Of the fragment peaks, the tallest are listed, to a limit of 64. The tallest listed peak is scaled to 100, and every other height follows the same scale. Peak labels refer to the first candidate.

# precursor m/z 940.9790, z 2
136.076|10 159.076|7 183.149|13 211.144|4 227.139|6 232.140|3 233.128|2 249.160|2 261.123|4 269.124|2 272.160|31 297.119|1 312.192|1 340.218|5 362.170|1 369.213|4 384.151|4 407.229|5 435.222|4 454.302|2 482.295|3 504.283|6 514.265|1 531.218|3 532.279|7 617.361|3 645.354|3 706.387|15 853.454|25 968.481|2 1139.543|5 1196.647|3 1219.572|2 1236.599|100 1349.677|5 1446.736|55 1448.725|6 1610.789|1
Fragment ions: y2 (232.140) | y6 (706.387) | y7 (853.454) | y8 (968.481) | y10 (1139.543) | y11 (1236.599) | y12 (1349.677) | y13 (1446.736) | b2 (159.076) | b3 (272.160) | b4 (435.222) | b5 (532.279) | b6 (645.354) | y11-NH3 (1219.572) | b5-H2O (514.265) | a4 (407.229) | a5 (504.283) | a6 (617.361) | int PI-CO (183.149) | int PI (211.144) | int YP-CO (233.128) | int YP (261.123) | int PGN (269.124) | int PYT (362.170) | int PGND (384.151) | int PGNDF (531.218) | immonium Y (136.076)
Call: TGLYPIPGNDFPYTLGR (confidence 99%)
Modifications: none; Molecular formula: C88H129N21O25; Monoisotopic mass: 1879.9468 Da; Precursor mass error: -1.8 ppm; Share of listed intensity explained: 91%; Bond coverage: 10 of 16

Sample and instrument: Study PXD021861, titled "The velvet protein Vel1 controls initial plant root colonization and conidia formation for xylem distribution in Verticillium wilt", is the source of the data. The sample was sourced from Verticillium dahliae JR2. Conditions of this sample: strain: JR2; material: mycelium; medium: potato dextrose medium; time: 72 h growth; extract: GFP-Trap affinity pull-down. Protein digestion was performed with trypsin. The spectra were recorded on Q Exactive HF. Fragment m/z values are singly charged equivalents where a charge could be assigned, and as recorded otherwise.